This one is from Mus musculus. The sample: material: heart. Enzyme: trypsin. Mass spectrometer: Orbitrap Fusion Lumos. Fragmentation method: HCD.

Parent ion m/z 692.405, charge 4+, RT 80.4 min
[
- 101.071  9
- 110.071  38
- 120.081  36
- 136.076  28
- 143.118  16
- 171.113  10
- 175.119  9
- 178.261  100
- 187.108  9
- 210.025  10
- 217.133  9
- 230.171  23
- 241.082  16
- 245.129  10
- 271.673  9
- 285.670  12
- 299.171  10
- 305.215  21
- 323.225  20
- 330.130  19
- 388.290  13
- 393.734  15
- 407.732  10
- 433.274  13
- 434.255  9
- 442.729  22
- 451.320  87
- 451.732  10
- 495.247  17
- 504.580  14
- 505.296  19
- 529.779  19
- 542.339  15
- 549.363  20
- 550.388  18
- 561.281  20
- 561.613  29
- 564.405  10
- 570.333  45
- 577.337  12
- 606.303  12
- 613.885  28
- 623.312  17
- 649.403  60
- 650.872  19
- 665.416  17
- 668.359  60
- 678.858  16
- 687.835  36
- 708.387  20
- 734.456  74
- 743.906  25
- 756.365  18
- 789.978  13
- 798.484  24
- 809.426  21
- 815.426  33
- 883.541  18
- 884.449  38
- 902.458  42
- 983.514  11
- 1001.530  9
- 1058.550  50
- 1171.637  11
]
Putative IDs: {"(tmtpro)-EAYFSVGLQGIAEK(tmtpro)DVK(tmtpro)": "firm"}
Modifications: a TMTpro tag on the N-terminus, a TMTpro tag on K14 and a TMTpro tag on K17 | Monoisotopic mass: 2765.5785 Da | Explained intensity: 53% | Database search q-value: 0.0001 | Species: Mus musculus
Fragment annotation: 451.320 y1, 734.456 y8 2+, 668.359 b3, 649.403 y6 2+, 1058.550 b7, 902.458 b5, 884.449 b5-H2O, 120.081 imm. F, 815.426 b4, 136.076 imm. Y, 613.885 y5 2+, 798.484 y9 2+, 305.215 whole tag, 549.363 y4 2+, 505.296 b2, 883.541 y11 2+, 550.388 y2, 665.416 y3, 143.118 GL-CO internal, 789.978 y9-NH3 2+, 433.274 y6 3+, 1171.637 b8, 983.514 b6-H2O, 171.113 GL internal, 299.171 GLQ internal, 101.071 imm. Q, 1001.530 b6, 434.255 b1, 187.108 SV internal